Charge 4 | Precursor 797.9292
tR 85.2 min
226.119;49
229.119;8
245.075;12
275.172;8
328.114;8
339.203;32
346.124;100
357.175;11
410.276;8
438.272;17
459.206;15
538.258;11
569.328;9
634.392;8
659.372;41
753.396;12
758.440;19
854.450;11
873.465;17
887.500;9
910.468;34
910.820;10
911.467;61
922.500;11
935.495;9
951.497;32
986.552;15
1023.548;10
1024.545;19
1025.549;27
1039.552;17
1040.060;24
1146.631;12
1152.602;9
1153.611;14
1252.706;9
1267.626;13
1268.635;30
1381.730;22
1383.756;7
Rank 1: TDELPQLVTLPHPNLHGPEILDVPSTVQK selected as M+1 (leaning, 75%); TDELPQ(deam)LVTLPHPNLHGPEILDVPSTVQK (doubtful, 10%)
The extra dalton could be deamidation or an isotope peak.
Organism: Homo sapiens; Precursor neutral mass: 3187.688 Da (M+1 peak)
Identified fragments for the leading candidate:
226.119;49 = ?
229.119;8 = ?
245.075;12 = ?
275.172;8 = y2
328.114;8 = b3-18
339.203;32 = internal LPQ
346.124;100 = b3
357.175;11 = ?
410.276;8 = ?
438.272;17 = internal PQLV
459.206;15 = b4
538.258;11 = ?
569.328;9 = ?
634.392;8 = ?
659.372;41 = y6
753.396;12 = ?
758.440;19 = y7
854.450;11 = ?
873.465;17 = y8
887.500;9 = ?
910.468;34 = ?
910.820;10 = ?
911.467;61 = ?
922.500;11 = y17(2+)
935.495;9 = ?
951.497;32 = ?
986.552;15 = y9
1023.548;10 = ?
1024.545;19 = ?
1025.549;27 = ?
1039.552;17 = y19(2+)
1040.060;24 = y19(2+) 13C
1146.631;12 = y21(2+)
1152.602;9 = ?
1153.611;14 = ?
1252.706;9 = y23(2+)
1267.626;13 = ?
1268.635;30 = ?
1381.730;22 = ?
1383.756;7 = ?

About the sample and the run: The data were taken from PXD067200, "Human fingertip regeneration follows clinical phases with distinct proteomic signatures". The sample comes from Homo sapiens. Sample details: material: wound fluid; clinical group: fingertip amputation wound; treatment: silicone finger cap. The proteins had been digested by trypsin. Data acquired on Q Exactive HF.